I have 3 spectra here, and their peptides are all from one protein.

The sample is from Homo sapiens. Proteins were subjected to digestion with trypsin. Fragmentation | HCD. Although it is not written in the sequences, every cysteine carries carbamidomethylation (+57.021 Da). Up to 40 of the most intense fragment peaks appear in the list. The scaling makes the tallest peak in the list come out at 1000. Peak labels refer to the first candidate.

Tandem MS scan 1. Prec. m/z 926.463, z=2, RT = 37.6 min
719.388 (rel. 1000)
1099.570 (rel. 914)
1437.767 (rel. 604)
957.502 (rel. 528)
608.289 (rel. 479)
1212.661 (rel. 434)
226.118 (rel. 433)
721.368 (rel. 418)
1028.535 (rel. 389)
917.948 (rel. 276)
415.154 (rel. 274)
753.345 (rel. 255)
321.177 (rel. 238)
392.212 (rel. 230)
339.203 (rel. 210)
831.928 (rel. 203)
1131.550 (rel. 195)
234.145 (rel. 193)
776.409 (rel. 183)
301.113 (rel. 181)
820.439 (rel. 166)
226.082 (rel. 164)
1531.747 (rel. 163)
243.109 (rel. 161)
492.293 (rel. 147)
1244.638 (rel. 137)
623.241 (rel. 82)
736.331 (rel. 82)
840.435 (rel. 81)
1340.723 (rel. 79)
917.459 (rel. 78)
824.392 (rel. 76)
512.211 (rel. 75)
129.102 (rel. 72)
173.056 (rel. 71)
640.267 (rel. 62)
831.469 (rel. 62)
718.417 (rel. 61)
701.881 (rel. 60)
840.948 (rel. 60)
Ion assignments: y1-H2O at 129.102; b2 at 173.056; internal PQ at 226.118; y2 at 234.145; internal QN at 243.109; b3 at 301.113; y3 at 321.177; internal PQI at 339.203; y4 at 392.212; b4 at 415.154; b5 at 512.211; y6 at 608.289; b6-NH3 at 623.241; b6 at 640.267; y14++ at 719.388; y7 at 721.368; b7-NH3 at 736.331; b7 at 753.345; y15++ at 776.409; y8 at 820.439; b8 at 824.392; y16-NH3++ at 831.928; y16++ at 840.435; parent-H2O++ at 917.459; parent-NH3++ at 917.948; y9 at 957.502; y10 at 1028.535; y11 at 1099.570; b11 at 1131.550; y12 at 1212.661; b12 at 1244.638; y13 at 1340.723; y14 at 1437.767; b15 at 1531.747
Proposed sequence: GDQNPQIAAHVISEASSK
Chance of being right: 99%

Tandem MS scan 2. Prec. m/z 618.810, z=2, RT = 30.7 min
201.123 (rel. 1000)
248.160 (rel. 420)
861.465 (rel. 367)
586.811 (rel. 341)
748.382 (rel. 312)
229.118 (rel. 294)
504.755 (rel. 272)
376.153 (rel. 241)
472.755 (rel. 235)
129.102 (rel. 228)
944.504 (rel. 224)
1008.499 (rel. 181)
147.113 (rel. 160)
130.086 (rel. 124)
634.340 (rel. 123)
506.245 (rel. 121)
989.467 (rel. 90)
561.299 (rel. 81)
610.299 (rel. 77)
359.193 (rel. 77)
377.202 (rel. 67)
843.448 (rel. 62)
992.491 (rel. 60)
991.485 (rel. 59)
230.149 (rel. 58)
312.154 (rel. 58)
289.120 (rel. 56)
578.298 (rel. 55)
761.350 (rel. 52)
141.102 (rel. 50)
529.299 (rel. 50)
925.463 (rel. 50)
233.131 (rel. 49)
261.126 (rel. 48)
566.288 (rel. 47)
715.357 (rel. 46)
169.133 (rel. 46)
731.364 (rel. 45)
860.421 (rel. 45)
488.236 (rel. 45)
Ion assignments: y1-H2O at 129.102; y1-NH3 at 130.086; y1 at 147.113; a2 at 201.123; b2 at 229.118; y2-H2O at 230.149; internal IM(+15.99)-CO at 233.131; y2 at 248.160; internal IM(+15.99) at 261.126; b3-CH4SO at 312.154; y3-H2O at 359.193; b3 at 376.153; y3 at 377.202; y8-CH4SO++ at 472.755; y4-H2O at 488.236; y8++ at 504.755; y4 at 506.245; y9-CH4SO++ at 529.299; y9++ at 561.299; parent-CH4SO++ at 586.811; parent-NH3++ at 610.299; y5 at 634.340; y6 at 748.382; y7-H2O at 843.448; b7 at 860.421; y7 at 861.465; b8-CH4SO at 925.463; y8-CH4SO at 944.504; b8 at 989.467; y8 at 1008.499
Proposed sequence: DIM(+15.99)LNKEETK
Chance of being right: 99%

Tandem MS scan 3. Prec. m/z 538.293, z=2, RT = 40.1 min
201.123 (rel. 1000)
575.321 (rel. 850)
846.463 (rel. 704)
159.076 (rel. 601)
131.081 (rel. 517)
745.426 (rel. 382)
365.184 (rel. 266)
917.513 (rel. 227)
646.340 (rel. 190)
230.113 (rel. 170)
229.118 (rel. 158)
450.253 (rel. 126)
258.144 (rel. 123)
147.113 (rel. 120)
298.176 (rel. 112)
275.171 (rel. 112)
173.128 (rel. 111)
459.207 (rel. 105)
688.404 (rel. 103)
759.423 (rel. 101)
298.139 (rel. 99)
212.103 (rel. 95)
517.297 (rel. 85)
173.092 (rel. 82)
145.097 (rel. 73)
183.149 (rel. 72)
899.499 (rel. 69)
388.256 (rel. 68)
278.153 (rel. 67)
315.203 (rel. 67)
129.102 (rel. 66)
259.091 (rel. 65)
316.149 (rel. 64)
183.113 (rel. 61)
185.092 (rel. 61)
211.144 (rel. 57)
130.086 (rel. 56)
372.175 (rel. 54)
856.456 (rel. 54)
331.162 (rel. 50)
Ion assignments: y1-H2O at 129.102; y1-NH3 at 130.086; a2 at 131.081; internal AT-CO at 145.097; y1 at 147.113; b2 at 159.076; internal AT at 173.092; internal IS-CO at 173.128; internal IS-H2O at 183.113; internal LP-CO at 183.149; internal IS at 201.123; internal LP at 211.144; b3-H2O at 212.103; b3 at 230.113; y2 at 278.153; internal PIS at 298.176; b4 at 331.162; y3 at 365.184; y9-H2O++ at 450.253; y5 at 575.321; y6 at 688.404; y7 at 745.426; y9-H2O at 899.499; y9 at 917.513
Proposed sequence: SAATGLPISMK
Chance of being right: 99%

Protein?
CD40 ligand (CD40LG, P29965).

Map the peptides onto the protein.
SAATGLPISMK (12-22), DIMLNKEETK (97-106), GDQNPQIAAHVISEASSK (116-133).

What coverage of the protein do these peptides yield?
39 of its 261 residues (15%).